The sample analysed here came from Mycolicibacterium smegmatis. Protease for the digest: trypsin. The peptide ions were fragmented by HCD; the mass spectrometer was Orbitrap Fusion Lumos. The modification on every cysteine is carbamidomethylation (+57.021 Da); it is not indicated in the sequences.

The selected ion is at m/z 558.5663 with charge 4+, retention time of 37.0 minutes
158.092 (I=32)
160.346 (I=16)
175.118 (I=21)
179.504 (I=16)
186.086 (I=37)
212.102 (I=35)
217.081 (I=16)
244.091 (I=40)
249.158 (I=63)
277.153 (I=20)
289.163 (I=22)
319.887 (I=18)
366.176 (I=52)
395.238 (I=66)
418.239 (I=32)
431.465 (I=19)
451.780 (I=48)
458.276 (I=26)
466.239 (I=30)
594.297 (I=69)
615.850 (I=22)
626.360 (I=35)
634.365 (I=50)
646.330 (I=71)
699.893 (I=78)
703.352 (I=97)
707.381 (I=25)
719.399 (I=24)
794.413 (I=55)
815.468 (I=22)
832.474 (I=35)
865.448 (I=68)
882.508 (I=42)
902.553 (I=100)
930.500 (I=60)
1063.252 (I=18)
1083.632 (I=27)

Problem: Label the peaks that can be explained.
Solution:
175.118: y1
466.239: y3
594.297: y4
707.381: y5
794.413: y6
865.448: y7
289.163: b5^2
395.238: b7^2
902.553: b8
451.780: b8^2
634.365: b13^2
158.092: y1-NH3
212.102: internal PGG
366.176: internal PGGPG

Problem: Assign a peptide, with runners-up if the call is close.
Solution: SRHPVVLIPGGPGVASIQQYR
Estimated confidence: 0.99

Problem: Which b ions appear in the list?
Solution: b5, b7, b8 and b13.

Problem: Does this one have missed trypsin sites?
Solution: 1 in total, after R2.

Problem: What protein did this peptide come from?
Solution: Alpha/beta hydrolase fold protein (MSMEI_4872, I7GDA4), residues 80 to 100; it is shared, with other genes numbering 1.